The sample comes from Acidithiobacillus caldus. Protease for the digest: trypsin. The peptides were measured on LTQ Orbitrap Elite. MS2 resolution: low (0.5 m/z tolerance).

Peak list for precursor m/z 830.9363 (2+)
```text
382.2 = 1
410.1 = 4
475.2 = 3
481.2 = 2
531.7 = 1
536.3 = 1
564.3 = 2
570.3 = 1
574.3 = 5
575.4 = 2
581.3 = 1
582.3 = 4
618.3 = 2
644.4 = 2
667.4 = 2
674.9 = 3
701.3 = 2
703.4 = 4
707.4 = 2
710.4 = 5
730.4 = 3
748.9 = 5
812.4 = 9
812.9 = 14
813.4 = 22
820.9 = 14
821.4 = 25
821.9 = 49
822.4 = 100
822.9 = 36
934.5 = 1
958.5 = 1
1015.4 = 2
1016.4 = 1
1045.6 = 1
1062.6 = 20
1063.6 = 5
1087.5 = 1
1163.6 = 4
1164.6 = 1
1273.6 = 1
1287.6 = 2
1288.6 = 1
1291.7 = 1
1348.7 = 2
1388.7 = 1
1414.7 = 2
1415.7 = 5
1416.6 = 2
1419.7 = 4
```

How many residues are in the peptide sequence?
Peptide length = 16 residues.

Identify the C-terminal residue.
K, that is, lysine.

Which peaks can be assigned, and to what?
mz,ion
475.2,y4
574.3,y5 +V
703.4,y6 +E
1062.6,y9 +PYV
1163.6,y10 +T
1348.7,y13 +GGA
674.9,y13^2
1419.7,y14 +A
710.4,y14^2
958.5,b10
1087.5,b11 +E
410.1,b5-NH3
481.2,b6-NH3
582.3,b7-NH3
821.9,prec-H2O^2
575.4,y5 M+1
1063.6,y9 M+1
1164.6,y10 M+1

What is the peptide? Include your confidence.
{"QLAGGATPYVEVGRDK": "99%"}